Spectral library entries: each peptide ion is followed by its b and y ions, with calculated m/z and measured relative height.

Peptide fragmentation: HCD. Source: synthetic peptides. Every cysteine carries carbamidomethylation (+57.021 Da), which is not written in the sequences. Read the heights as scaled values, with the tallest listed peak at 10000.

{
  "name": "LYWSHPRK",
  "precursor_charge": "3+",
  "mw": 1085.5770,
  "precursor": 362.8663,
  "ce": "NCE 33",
  "peakList": [[147.113, 7500, "y1"], [269.166, 1801, "y4(2+)"], [303.214, 500, "y2"], [312.682, 900, "y5(2+)"], [400.267, 7500, "y3"], [405.722, 600, "y6(2+)"], [537.326, 2300, "y4"], [624.358, 10000, "y5"], [810.437, 2300, "y6"]]
}

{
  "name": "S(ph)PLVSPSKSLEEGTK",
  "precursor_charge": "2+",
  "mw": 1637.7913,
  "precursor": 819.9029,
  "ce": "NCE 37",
  "peakList": [[147.113, 1801, "y1"], [248.160, 1000, "y2"], [265.058, 1000, "b2"], [305.182, 2600, "y3"], [378.142, 9600, "b3"], [434.225, 2300, "y4"], [446.243, 400, "y8(2+)"], [538.285, 2100, "y10(2+)"], [563.267, 1899, "y5"], [581.801, 1801, "y11(2+)"], [631.335, 600, "y12(2+)"], [676.351, 1700, "y6"], [687.877, 300, "y13(2+)"], [736.404, 1000, "y14(2+)"], [763.383, 3999, "y7"], [891.478, 1500, "y8"], [978.510, 2000, "y9"], [1075.563, 9502, "y10"], [1162.595, 10000, "y11"], [1261.663, 5898, "y12"], [1374.747, 400, "y13"]]
}

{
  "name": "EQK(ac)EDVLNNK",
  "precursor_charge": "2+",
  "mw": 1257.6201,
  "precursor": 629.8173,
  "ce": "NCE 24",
  "peakList": [[147.113, 1100, "y1"], [258.108, 1700, "b2"], [261.156, 3899, "y2"], [375.199, 8301, "y3"], [428.214, 1300, "b3"], [488.283, 10000, "y4"], [501.267, 7300, "y8(2+)"], [557.257, 300, "b4"], [565.296, 800, "y9(2+)"], [587.351, 3301, "y5"], [672.284, 100, "b5"], [702.378, 8599, "y6"], [771.352, 600, "b6"], [831.421, 10000, "y7"], [884.436, 300, "b7"], [998.479, 200, "b8"], [1001.526, 6201, "y8"], [1112.522, 100, "b9"]]
}

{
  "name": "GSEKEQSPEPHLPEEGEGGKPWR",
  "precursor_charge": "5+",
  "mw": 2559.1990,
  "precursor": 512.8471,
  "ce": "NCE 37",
  "peakList": [[145.061, 1899, "b2"], [175.119, 2500, "y1"], [229.629, 600, "y3(2+)"], [293.677, 200, "y4(2+)"], [350.698, 2300, "y6(2+)"], [361.198, 800, "y2"], [373.669, 200, "b7(2+)"], [402.198, 500, "b4"], [414.535, 1200, "y11(3+)"], [415.219, 500, "y7(2+)"], [443.730, 1400, "y8(2+)"], [458.251, 10000, "y3"], [497.916, 1300, "y13(3+)"], [508.251, 1400, "y9(2+)"], [530.267, 1899, "y14(3+)"], [531.241, 1100, "b5"], [572.773, 800, "y10(2+)"], [573.281, 800, "y15(3+)"], [586.346, 700, "y4"], [603.773, 500, "b11(2+)"], [605.632, 300, "y16(3+)"], [621.299, 8599, "y11(2+)"], [643.367, 1100, "y5"], [659.299, 1200, "b6"], [660.315, 500, "b12(2+)"], [677.841, 2200, "y12(2+)"], [700.389, 4700, "y6"], [794.897, 900, "y14(2+)"], [829.432, 700, "y7"], [886.453, 2700, "y8"], [1015.496, 2100, "y9"], [1144.538, 1300, "y10"], [1241.591, 3301, "y11"], [1354.675, 400, "y12"]]
}

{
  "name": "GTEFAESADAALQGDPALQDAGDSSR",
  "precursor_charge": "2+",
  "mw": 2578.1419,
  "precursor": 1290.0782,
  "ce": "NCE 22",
  "peakList": [[175.119, 700, "y1"], [262.151, 500, "y2"], [349.183, 1200, "y3"], [435.187, 200, "b4"], [464.210, 400, "y4"], [506.225, 400, "b5"], [521.231, 1801, "y5"], [592.269, 1700, "y6"], [635.267, 1100, "b6"], [707.295, 2600, "y7"], [722.299, 500, "b7"], [793.336, 900, "b8"], [835.354, 2900, "y8"], [908.363, 1500, "b9"], [948.438, 1500, "y9"], [972.948, 300, "y20(2+)"], [979.400, 1801, "b10"], [1037.470, 500, "y21(2+)"], [1050.438, 3201, "b11"], [1072.988, 600, "y22(2+)"], [1116.528, 10000, "y11"], [1146.522, 1100, "y23(2+)"], [1163.521, 3000, "b12"], [1211.044, 200, "y24(2+)"], [1231.555, 1600, "y12"], [1288.576, 7598, "y13"], [1291.580, 2800, "b13"], [1348.602, 900, "b14"], [1416.635, 3701, "y14"], [1463.629, 4700, "b15"], [1529.719, 3301, "y15"], [1600.756, 2100, "y16"], [1631.718, 700, "b17"], [1671.793, 1300, "y17"], [1744.802, 900, "b18"], [1786.820, 1000, "y18"], [1857.857, 400, "y19"], [1872.861, 600, "b19"], [1944.889, 500, "y20"], [1987.888, 300, "b20"]]
}

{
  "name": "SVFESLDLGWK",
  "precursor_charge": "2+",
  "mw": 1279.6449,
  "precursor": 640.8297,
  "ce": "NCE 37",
  "peakList": [[147.113, 3501, "y1"], [187.108, 9302, "b2"], [333.192, 5200, "y2"], [334.176, 1100, "b3"], [390.214, 10000, "y3"], [463.219, 300, "b4"], [503.298, 9902, "y4"], [618.325, 4399, "y5"], [731.409, 2000, "y6"], [818.441, 9800, "y7"], [947.483, 3701, "y8"], [948.467, 1801, "b9"], [1094.552, 4199, "y9"]]
}